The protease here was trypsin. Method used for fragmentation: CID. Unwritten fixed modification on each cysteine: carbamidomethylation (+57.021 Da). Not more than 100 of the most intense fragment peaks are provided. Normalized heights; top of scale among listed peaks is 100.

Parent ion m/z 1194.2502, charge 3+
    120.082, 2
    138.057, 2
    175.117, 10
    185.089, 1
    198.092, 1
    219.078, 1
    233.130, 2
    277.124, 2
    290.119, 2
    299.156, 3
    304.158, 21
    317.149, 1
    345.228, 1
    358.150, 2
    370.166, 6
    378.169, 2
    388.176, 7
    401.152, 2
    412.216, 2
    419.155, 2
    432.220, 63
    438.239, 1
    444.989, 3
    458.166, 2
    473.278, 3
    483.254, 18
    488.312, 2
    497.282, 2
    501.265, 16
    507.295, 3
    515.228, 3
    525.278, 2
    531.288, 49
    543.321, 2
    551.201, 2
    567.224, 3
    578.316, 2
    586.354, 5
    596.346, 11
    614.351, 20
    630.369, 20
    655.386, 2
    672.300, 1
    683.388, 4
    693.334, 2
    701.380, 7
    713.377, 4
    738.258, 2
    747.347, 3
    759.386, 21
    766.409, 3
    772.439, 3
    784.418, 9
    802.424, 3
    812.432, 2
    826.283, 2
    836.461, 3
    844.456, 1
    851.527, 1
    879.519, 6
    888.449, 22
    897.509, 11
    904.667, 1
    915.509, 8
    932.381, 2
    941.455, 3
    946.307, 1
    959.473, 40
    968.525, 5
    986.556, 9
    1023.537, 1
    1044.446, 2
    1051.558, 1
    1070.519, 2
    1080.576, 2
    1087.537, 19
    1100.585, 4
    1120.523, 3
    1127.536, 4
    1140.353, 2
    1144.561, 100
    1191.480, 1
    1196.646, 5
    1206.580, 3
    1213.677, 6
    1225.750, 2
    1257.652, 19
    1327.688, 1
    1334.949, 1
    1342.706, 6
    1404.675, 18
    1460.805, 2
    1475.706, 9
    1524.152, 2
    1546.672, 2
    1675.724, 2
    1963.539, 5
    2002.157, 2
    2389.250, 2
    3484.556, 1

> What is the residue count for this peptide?
The peptide has 34 residues.

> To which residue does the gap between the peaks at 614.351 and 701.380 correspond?
That is a gap of 87.029, so it matches serine (S) (residue mass 87.032).

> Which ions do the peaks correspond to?
120.082 -> Imm-F; 175.117 -> y1; 219.078 -> AM[Oxidation] internal; 304.158 -> y2; 370.166 -> b5-H2O; 388.176 -> b5; 419.155 -> EAAM[Oxidation] internal; 432.220 -> y3; 483.254 -> b6-H2O; 501.265 -> b6; 531.288 -> y4; 586.354 -> a7; 596.346 -> b7-H2O; 614.351 -> b7; 630.369 -> y5; 701.380 -> b8; 759.386 -> y6; 784.418 -> b9-H2O; 802.424 -> b9; 888.449 -> y7; 897.509 -> b10-H2O; 915.509 -> b10; 941.455 -> y8-H2O; 959.473 -> y8; 968.525 -> b11-H2O; 986.556 -> b11; 1070.519 -> y9-NH3; 1087.537 -> y9; 1100.585 -> b12; 1127.536 -> y10-NH3; 1144.561 -> y10; 1196.646 -> b13-NH3; 1213.677 -> b13; 1257.652 -> y11; 1342.706 -> b14; 1404.675 -> y12; 1475.706 -> y13

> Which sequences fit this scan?
ASGATILSTLANLEGEETFEAAM[Oxidation]LGQAEEVVQER
Estimated probability: 0.99
Lower-ranked matches: none close

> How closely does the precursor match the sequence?
theoretical_mz=1194.2490; error=+1.0 ppm.

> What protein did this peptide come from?
T-complex protein 1 subunit alpha (TCP1, P17987), residues 322 to 355.

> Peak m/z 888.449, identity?
What appears at m/z 888.449 is y7, namely the last 7 residues (EEVVQER), charge 1+.

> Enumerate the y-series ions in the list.
y1, y2, y3, y4, y5, y6, y7, y8, y9, y10, y11, y12 and y13.